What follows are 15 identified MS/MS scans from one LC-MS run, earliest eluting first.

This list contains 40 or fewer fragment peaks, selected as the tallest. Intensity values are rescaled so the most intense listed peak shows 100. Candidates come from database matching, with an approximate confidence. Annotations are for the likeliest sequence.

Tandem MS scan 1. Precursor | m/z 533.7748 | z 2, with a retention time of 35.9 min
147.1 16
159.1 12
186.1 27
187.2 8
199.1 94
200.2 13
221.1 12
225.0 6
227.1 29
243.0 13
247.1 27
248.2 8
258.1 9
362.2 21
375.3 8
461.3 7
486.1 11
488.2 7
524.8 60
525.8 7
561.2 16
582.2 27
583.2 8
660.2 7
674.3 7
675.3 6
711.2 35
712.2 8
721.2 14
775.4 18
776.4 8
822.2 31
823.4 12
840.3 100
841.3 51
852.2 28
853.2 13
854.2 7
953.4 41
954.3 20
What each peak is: 147.1 [y1] | 362.2 [y3] | 582.2 [y5] | 711.2 [y6] | 840.3 [y7] | 953.4 [y8] | 227.1 [b2] | 199.1 [a2] | 524.8 [precursor-18^2] | 583.2 [y5+i] | 712.2 [y6+i] | 841.3 [y7+i] | 954.3 [y8+i]
Putative peptide: ILEEGYNTK
Conf.: secure
Monoisotopic mass: 1065.5342 Da; Measured neutral mass: 1065.535 Da; Order taken from the database: G5-Y6, N7-T8

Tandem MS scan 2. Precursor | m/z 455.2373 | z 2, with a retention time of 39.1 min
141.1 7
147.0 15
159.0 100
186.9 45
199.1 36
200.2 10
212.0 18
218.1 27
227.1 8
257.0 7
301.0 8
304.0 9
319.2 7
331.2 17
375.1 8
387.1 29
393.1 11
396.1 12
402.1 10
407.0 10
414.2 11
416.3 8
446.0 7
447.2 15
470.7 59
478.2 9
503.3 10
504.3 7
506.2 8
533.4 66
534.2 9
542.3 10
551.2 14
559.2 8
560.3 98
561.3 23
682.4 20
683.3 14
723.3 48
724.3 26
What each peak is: 147.0 [y1] | 218.1 [y2] | 331.2 [y3] | 402.1 [y4] | 503.3 [y5] | 560.3 [y6] | 723.3 [y7] | 186.9 [b2] | 407.0 [b4] | 159.0 [a2] | 446.0 [precursor-18^2] | 561.3 [y6+i] | 724.3 [y7+i]
Putative peptide: DAYGTALAK
Conf.: secure
Monoisotopic mass: 908.4603 Da; Measured neutral mass: 908.460 Da; Order taken from the database: D1-A2

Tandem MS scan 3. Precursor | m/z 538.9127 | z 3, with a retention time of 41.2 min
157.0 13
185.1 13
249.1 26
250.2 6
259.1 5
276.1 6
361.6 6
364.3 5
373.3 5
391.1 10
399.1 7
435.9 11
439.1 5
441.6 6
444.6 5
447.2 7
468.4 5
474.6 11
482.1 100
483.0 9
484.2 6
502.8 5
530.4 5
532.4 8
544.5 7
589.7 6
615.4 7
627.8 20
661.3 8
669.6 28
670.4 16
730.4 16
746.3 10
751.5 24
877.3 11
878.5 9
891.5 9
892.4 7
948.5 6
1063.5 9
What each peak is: 276.1 [y2] | 373.3 [y3] | 730.4 [y6] | 877.3 [y7] | 439.1 [y7^2] | 948.5 [y8] | 474.6 [y8^2] | 1063.5 [y9] | 532.4 [y9^2] | 589.7 [y10^2] | 669.6 [y11^2] | 751.5 [y12^2] | 249.1 [a2]
Putative peptide: LYC(+57.02)DDAFSNRPEK
Conf.: secure
Monoisotopic mass: 1613.7144 Da; Measured neutral mass: 1613.716 Da; Order taken from the database: S8-R10, E12-K13

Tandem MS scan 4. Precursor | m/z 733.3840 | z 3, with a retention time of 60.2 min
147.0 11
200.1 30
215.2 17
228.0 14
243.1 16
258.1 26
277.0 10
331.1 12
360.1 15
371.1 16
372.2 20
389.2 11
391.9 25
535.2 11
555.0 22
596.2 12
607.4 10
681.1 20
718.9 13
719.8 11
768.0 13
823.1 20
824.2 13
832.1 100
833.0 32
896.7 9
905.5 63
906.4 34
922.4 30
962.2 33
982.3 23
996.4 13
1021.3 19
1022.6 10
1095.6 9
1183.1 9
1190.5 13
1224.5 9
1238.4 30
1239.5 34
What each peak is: 360.1 [y3] | 996.4 [y9] | 1190.5 [y11] | 596.2 [y11^2] | 718.9 [y13^2] | 832.1 [y15^2] | 905.5 [y16^2] | 962.2 [y17^2] | 389.2 [b4] | 823.1 [y15-18^2] | 896.7 [y16-18^2] | 258.1 [b3-18] | 371.1 [b4-18] | 147.0 [y1 or a2] | 391.9 [y7^2 or y11-18^3]
Putative peptide: SSTIFPEFVGHTIAVHDGRK
Conf.: probable
Monoisotopic mass: 2197.1280 Da; Measured neutral mass: 2197.130 Da; Order taken from the database: S1-T3, P6-E7, F8-V9, G10-H11, T12-D17, G18-K20

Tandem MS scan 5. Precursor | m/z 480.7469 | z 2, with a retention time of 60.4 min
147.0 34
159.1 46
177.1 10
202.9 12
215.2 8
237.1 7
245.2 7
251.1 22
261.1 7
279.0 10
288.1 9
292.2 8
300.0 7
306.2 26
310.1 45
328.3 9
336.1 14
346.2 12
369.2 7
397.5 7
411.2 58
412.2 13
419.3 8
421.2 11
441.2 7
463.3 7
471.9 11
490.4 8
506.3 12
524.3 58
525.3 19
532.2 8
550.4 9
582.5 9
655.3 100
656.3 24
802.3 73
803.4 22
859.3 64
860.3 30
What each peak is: 147.0 [y1] | 310.1 [y2] | 411.2 [y3] | 524.3 [y4] | 655.3 [y5] | 328.3 [y5^2] | 802.3 [y6] | 859.3 [y7] | 159.1 [b2] | 306.2 [b3] | 550.4 [b5] | 292.2 [y2-18] | 506.3 [y4-18] | 421.2 [y7-18^2] | 288.1 [b3-18] | 532.2 [b5-18] | 471.9 [precursor-18^2] | 412.2 [y3+i] | 525.3 [y4+i] | 656.3 [y5+i] | 803.4 [y6+i] | 860.3 [y7+i]
Putative peptide: TGFMLTYK
Conf.: secure
Monoisotopic mass: 959.4786 Da; Measured neutral mass: 959.479 Da; Order taken from the database: none

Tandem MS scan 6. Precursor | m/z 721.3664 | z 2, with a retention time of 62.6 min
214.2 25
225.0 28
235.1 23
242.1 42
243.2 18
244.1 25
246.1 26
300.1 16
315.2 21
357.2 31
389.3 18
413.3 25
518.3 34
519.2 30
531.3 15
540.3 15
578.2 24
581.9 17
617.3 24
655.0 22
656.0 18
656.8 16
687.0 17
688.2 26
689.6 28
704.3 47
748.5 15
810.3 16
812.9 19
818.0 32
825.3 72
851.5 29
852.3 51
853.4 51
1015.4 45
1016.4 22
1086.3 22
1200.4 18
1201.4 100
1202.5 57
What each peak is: 389.3 [y3] | 518.3 [y4] | 617.3 [y5] | 688.2 [y6] | 851.5 [y7] | 1200.4 [y10] | 242.1 [b2] | 357.2 [b3] | 825.3 [b7] | 225.0 [b2-17] | 214.2 [a2]
Putative peptide: IQDAYYAVEIEK
Conf.: secure
Monoisotopic mass: 1440.7137 Da; Measured neutral mass: 1440.718 Da; Order taken from the database: I1-Q2, A4-Y5, I10-K12

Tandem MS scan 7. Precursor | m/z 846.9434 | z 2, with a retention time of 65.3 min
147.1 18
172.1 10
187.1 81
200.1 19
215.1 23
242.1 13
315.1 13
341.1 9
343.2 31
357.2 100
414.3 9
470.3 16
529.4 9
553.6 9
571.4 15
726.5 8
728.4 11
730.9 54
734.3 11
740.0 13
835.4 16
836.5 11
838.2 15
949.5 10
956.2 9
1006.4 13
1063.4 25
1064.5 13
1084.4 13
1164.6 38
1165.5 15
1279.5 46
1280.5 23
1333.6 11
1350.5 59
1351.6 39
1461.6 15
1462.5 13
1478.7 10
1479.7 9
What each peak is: 147.1 [y1] | 357.2 [y3] | 470.3 [y4] | 571.4 [y5] | 734.3 [y6] | 835.4 [y7] | 949.5 [y8] | 1063.4 [y9] | 1164.6 [y10] | 1279.5 [y11] | 1350.5 [y12] | 1478.7 [y13] | 740.0 [y13^2] | 215.1 [b2] | 343.2 [b3] | 414.3 [b4] | 529.4 [b5] | 242.1 [y2-18] | 1333.6 [y12-17] | 1461.6 [y13-17] | 730.9 [y13-18^2] | 187.1 [a2] | 315.1 [a3] | 836.5 [y7+i] | 1064.5 [y9+i] | 1165.5 [y10+i] | 1280.5 [y11+i] | 1351.6 [y12+i] | 1462.5 [y13-17+i] | 1479.7 [y13+i]
Putative peptide: TLQADTNNTYTLPLK
Conf.: secure
Monoisotopic mass: 1691.8730 Da; Measured neutral mass: 1691.872 Da; Order taken from the database: T1-L2, P13-L14

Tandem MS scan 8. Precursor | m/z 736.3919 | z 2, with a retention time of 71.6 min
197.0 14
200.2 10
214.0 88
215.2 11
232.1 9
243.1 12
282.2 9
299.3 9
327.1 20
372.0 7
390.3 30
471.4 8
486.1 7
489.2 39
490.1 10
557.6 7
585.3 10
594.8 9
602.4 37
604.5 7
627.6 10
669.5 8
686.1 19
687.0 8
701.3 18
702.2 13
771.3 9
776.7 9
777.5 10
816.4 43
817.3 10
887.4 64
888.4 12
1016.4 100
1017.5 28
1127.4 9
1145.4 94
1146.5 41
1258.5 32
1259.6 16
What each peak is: 232.1 [y2] | 390.3 [y4] | 489.2 [y5] | 602.4 [y6] | 701.3 [y7] | 816.4 [y8] | 887.4 [y9] | 1016.4 [y10] | 1145.4 [y11] | 1258.5 [y12] | 214.0 [b2] | 327.1 [b3] | 585.3 [b5] | 771.3 [b7] | 372.0 [y4-18] | 471.4 [y5-18] | 1127.4 [y11-18] | 197.0 [b2-17] | 299.3 [a3] | 490.1 [y5+i] | 817.3 [y8+i] | 888.4 [y9+i] | 1017.5 [y10+i] | 1146.5 [y11+i] | 1259.6 [y12+i]
Putative peptide: VNIEEADVLVSAGR
Conf.: secure
Monoisotopic mass: 1470.7678 Da; Measured neutral mass: 1470.769 Da; Order taken from the database: V1-N2, S11-A12, G13-R14

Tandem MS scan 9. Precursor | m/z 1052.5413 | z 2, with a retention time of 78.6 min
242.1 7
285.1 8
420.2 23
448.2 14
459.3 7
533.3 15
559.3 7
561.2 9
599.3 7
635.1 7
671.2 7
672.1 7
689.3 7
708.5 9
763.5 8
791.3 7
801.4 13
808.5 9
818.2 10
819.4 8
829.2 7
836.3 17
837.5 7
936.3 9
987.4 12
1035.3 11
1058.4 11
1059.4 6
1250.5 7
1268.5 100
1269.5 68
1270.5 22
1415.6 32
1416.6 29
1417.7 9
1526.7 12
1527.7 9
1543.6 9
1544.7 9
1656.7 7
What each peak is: 599.3 [y5] | 801.4 [y7] | 987.4 [y9] | 1058.4 [y10] | 1268.5 [y12] | 635.1 [y12^2] | 1415.6 [y13] | 708.5 [y13^2] | 1543.6 [y14] | 1656.7 [y15] | 829.2 [y15^2] | 285.1 [b4] | 448.2 [b5] | 561.2 [b6] | 689.3 [b7] | 836.3 [b8] | 1250.5 [y12-18] | 1526.7 [y14-17] | 763.5 [y14-18^2] | 671.2 [b7-18] | 818.2 [b8-18] | 420.2 [a5] | 533.3 [a6] | 808.5 [a8] | 837.5 [b8+i] | 1059.4 [y10+i] | 1269.5 [y12+i] | 1416.6 [y13+i] | 1527.7 [y14-17+i] | 1544.7 [y14+i]
Putative peptide: GGIGYLQFPLAADTTHEVSK
Conf.: secure
Monoisotopic mass: 2103.0637 Da; Measured neutral mass: 2103.068 Da; Order taken from the database: G1-G4, P9-L10, A12-D13, H16-K20

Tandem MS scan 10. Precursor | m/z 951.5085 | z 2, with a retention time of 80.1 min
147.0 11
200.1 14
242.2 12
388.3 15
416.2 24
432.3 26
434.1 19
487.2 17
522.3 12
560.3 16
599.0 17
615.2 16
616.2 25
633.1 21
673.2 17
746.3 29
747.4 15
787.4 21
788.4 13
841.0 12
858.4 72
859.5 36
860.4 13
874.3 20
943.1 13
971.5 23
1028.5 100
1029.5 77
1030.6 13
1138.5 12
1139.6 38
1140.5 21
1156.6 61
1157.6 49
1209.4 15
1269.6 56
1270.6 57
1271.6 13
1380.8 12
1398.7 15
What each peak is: 147.0 [y1] | 432.3 [y4] | 560.3 [y5] | 673.2 [y6] | 787.4 [y7] | 858.4 [y8] | 971.5 [y9] | 1028.5 [y10] | 1156.6 [y11] | 1269.6 [y12] | 434.1 [b5] | 633.1 [b7] | 746.3 [b8] | 874.3 [b9] | 242.2 [y2-18] | 1139.6 [y11-17] | 1380.8 [y13-17] | 416.2 [b5-18] | 487.2 [b6-18] | 615.2 [b7-18] | 616.2 [b7-17] | 747.4 [b8+i] | 788.4 [y7+i] | 859.5 [y8+i] | 1029.5 [y10+i] | 1140.5 [y11-17+i] | 1157.6 [y11+i]
Putative peptide: FGGGDAQLQGIANLQTAIK
Conf.: secure
Monoisotopic mass: 1901.0007 Da; Measured neutral mass: 1901.002 Da; Order taken from the database: F1-D5, A6-Q7, T16-I18

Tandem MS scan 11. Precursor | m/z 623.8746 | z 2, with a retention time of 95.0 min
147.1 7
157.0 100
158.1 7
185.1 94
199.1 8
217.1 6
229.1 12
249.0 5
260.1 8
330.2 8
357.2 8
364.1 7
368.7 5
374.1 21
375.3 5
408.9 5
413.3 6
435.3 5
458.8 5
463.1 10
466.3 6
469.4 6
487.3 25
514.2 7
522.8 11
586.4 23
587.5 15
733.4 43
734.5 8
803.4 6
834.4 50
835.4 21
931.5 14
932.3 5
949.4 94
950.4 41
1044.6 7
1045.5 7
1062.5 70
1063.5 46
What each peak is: 147.1 [y1] | 260.1 [y2] | 374.1 [y3] | 487.3 [y4] | 586.4 [y5] | 733.4 [y6] | 834.4 [y7] | 949.4 [y8] | 1062.5 [y9] | 185.1 [b2] | 413.3 [b4] | 514.2 [b5] | 357.2 [y3-17] | 931.5 [y8-18] | 466.3 [y8-18^2] | 1044.6 [y9-18] | 522.8 [y9-18^2] | 157.0 [a2] | 734.5 [y6+i] | 835.4 [y7+i] | 932.3 [y8-18+i] | 950.4 [y8+i] | 1063.5 [y9+i]
Putative peptide: ALLDTFVLNLK
Conf.: secure
Monoisotopic mass: 1245.7333 Da; Measured neutral mass: 1245.735 Da; Order taken from the database: A1-L2

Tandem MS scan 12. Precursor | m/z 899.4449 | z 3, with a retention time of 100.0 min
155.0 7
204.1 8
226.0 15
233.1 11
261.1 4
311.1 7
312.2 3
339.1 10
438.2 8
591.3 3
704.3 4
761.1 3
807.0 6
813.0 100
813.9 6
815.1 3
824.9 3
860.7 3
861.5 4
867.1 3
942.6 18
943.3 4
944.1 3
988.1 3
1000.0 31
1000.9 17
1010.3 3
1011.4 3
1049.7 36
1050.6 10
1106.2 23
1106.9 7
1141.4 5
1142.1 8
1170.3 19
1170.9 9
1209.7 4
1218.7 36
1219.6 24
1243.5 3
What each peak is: 204.1 [y2] | 591.3 [y5] | 704.3 [y6] | 761.1 [y13^2] | 942.6 [y16^2] | 1000.0 [y17^2] | 1049.7 [y18^2] | 1106.2 [y19^2] | 1170.3 [y21^2] | 1218.7 [y22^2] | 813.0 [y22^3] | 261.1 [b2] | 1209.7 [y22-18^2] | 988.1 [b18-18^2] | 233.1 [a2]
Putative peptide: FLPGALVDYAEVMRETEALEEEGK
Conf.: secure
Monoisotopic mass: 2695.3051 Da; Measured neutral mass: 2695.313 Da; Order taken from the database: F1-L2, G4-A5, Y9-E11, V12-A18, G23-K24

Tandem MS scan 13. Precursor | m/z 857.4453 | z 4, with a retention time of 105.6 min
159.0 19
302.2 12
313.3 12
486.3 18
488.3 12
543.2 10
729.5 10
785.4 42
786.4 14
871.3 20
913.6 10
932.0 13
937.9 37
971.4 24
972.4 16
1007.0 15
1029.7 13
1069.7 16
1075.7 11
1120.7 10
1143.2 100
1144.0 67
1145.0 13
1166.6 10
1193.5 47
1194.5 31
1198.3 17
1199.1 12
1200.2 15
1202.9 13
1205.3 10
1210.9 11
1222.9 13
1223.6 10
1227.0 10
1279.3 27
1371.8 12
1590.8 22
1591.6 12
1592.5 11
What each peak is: 486.3 [y4] | 543.2 [y5] | 785.4 [y8] | 971.4 [y9] | 1371.8 [y13] | 1222.9 [y24^2] | 1029.7 [y29^3] | 488.3 [b5] | 913.6 [b18-18^2] | 159.0 [imm. W] | 786.4 [y8+i] | 972.4 [y9+i]
Putative peptide: AVGIFPYYAPEEIAHAGGLVPFGVWGGQGPIEK
Conf.: probable
Monoisotopic mass: 3425.7448 Da; Measured neutral mass: 3425.752 Da; Order taken from the database: A1-I4, P6-A9, P10-V20, P21-V24, G26-Q28, P30-K33

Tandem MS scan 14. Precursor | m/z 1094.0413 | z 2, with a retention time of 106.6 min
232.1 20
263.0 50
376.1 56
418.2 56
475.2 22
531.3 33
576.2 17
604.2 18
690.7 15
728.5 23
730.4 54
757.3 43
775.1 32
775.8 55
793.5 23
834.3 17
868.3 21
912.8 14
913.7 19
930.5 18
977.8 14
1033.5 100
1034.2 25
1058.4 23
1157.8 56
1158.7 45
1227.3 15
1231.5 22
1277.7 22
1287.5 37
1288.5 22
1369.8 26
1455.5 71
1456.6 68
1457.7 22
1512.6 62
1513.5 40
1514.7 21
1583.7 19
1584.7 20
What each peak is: 232.1 [y2] | 418.2 [y4] | 531.3 [y5] | 757.3 [y7] | 1058.4 [y9] | 1287.5 [y12] | 1455.5 [y14] | 728.5 [y14^2] | 1512.6 [y15] | 1583.7 [y16] | 263.0 [b2] | 376.1 [b3] | 475.2 [b4] | 604.2 [b5] | 576.2 [a5] | 1288.5 [y12+i] | 1456.6 [y14+i] | 1513.5 [y15+i] | 1584.7 [y16+i]
Putative peptide: DFIVEAGPAGGDWDLLIGEGR
Conf.: secure
Monoisotopic mass: 2186.0644 Da; Measured neutral mass: 2186.068 Da; Order taken from the database: D1-F2, P8-A9, G10-D12, W13-D14, G18-E19, G20-R21

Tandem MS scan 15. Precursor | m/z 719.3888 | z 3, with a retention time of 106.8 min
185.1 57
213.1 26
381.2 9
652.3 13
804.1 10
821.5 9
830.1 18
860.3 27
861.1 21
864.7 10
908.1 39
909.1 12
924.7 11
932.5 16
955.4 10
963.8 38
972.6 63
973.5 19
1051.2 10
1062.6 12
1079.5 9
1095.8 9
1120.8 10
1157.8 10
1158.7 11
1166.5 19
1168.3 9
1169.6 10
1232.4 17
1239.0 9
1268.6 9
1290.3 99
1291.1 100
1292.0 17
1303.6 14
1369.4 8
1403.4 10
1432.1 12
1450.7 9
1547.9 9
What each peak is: 381.2 [y3] | 1079.5 [y9] | 1166.5 [y10] | 1303.6 [y11] | 652.3 [y11^2] | 830.1 [y14^2] | 908.1 [y16^2] | 972.6 [y17^2] | 213.1 [b2] | 1547.9 [b14] | 1062.6 [y9-17] | 185.1 [a2]
Putative peptide: VIEGVEILHSIEEVLDYAK
Conf.: probable
Monoisotopic mass: 2155.1413 Da; Measured neutral mass: 2155.145 Da; Order taken from the database: V1-I2, G4-V5, E6-L8, I11-V14, L15-D16, Y17-K19

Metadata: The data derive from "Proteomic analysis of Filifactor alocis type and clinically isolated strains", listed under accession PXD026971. Organism of origin: Filifactor alocis. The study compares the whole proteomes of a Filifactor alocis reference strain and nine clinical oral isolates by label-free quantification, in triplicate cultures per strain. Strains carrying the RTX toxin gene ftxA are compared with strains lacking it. Sample conditions: material: cells; medium: fastidious anaerobe agar; time: 3 days; extract: tryptic digest (PreOmics iST). Protease: trypsin. Acquired on Orbitrap Fusion with HCD. Expect fragment mass errors of up to 0.5 m/z.